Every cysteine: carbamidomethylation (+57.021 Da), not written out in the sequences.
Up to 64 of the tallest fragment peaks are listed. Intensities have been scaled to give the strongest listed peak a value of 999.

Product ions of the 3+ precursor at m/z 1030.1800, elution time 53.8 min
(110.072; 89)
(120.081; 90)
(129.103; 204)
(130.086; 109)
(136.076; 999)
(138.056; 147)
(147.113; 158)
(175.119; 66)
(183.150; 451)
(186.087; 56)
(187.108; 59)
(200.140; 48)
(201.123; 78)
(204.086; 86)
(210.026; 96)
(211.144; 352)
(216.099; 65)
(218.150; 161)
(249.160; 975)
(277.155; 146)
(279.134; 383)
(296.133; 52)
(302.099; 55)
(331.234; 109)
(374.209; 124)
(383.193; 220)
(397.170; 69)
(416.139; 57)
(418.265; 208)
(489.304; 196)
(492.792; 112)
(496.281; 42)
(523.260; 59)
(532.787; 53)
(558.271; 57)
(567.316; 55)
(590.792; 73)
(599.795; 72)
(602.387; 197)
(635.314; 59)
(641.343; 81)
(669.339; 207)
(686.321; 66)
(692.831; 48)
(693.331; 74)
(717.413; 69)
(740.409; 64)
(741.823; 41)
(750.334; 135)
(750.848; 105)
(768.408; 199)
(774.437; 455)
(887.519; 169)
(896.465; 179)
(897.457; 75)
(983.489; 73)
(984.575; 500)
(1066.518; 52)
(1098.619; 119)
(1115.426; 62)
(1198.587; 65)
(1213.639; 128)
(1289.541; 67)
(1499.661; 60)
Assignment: YIPLYTGHVQSTNADDVDNPLGDIASLAK selected as M+1
Conf.: leaning
Lower-ranked matches: YIPLYTGHVQSTN(deam)ADDVDNPLGDIASLAK, doubtful; YIPLYTGHVQ(deam)STNADDVDNPLGDIASLAK, doubtful
Taxon: Homo sapiens
Neutral mass: 3087.518 Da (M+1 peak)
Peak annotations (best match): y1 at 147.113 | y2 at 218.150 | y3 at 331.234 | y4 at 418.265 | y5 at 489.304 | y6 at 602.387 | y7 at 717.413 | y8 at 774.437 | y9 at 887.519 | y10 at 984.575 | y10++ at 492.792 | y11 at 1098.619 | y12 at 1213.639 | b2 at 277.155 | b3 at 374.209 | y1-H2O at 129.103 | y1-NH3 at 130.086 | y2-H2O at 200.140 | y2-NH3 at 201.123 | a2 at 249.160 | int IP-CO at 183.150 | int NA at 186.087 | int IP at 211.144 | int QS at 216.099 | int TGH at 296.133 | int ADD at 302.099 | int PLGD at 383.193 | int NADD at 416.139 | int PLGDI at 496.281 | int PLGDIA at 567.316 | int PLYTGH at 669.339 | imm. H at 110.072 | imm. Y at 136.076

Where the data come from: Sample from Homo sapiens. Recorded for this sample: material: ejaculated spermatozoa. enzyme=trypsin. Spectra were acquired by HCD fragmentation.